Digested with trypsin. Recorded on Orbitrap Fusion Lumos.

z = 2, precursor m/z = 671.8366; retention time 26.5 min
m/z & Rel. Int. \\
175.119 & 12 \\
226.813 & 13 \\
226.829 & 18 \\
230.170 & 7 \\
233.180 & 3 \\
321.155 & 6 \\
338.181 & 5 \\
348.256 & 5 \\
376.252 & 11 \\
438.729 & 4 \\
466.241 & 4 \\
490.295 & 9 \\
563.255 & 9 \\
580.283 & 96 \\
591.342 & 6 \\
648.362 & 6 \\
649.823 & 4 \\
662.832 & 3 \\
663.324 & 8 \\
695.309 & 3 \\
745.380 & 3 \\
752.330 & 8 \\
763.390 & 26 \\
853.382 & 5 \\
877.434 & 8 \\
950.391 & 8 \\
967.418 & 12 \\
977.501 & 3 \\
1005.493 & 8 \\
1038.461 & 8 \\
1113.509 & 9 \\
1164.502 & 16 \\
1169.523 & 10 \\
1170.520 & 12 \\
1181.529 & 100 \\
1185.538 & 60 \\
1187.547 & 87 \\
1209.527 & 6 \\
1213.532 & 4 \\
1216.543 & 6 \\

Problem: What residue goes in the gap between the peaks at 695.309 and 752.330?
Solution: For a gap of 57.021, the match is glycine (G), with residue mass 57.021.

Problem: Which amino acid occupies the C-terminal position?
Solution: Arginine, i.e. R.

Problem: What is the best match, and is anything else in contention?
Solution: [+304.2071]-ANTGDNQYR
Posterior probability: 99%

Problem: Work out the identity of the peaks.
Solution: 580.283 -> y4, 763.390 -> b5, 175.119 -> y1, 967.418 -> y8, 376.252 -> b1, 490.295 -> b2, 563.255 -> y4-NH3, 1005.493 -> b7, 877.434 -> b6, 950.391 -> y8-NH3, 663.324 -> p-NH3(2+), 752.330 -> y6, 648.362 -> b4, 591.342 -> b3, 321.155 -> y2-NH3, 348.256 -> a1, 338.181 -> y2, 853.382 -> y7, 466.241 -> y3, 977.501 -> a7, 662.832 -> p-H2O(2+), 695.309 -> y5, 745.380 -> b5-H2O